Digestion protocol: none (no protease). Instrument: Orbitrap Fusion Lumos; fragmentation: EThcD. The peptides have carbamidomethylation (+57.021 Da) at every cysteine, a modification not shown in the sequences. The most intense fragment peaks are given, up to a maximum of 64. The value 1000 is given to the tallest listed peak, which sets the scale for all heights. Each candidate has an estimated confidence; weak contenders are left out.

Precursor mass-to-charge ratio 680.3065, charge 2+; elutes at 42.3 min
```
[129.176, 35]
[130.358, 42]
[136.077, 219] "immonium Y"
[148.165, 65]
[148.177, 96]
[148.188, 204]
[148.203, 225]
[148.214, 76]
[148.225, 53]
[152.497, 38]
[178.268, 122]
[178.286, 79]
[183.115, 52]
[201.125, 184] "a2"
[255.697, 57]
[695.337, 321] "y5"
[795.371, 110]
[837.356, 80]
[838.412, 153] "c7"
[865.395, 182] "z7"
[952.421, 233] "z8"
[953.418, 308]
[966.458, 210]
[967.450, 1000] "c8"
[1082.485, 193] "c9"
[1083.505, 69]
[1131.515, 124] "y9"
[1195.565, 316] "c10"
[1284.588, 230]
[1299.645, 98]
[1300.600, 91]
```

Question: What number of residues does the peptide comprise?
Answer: 11 amino acid residues.

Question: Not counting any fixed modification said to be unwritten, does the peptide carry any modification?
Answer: The answer is no.

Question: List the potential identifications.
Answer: EVYSADREDLY, very strong

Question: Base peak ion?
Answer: That's c8 at m/z 967.450, in other words the first 8 residues (EVYSADRE), charge 1+.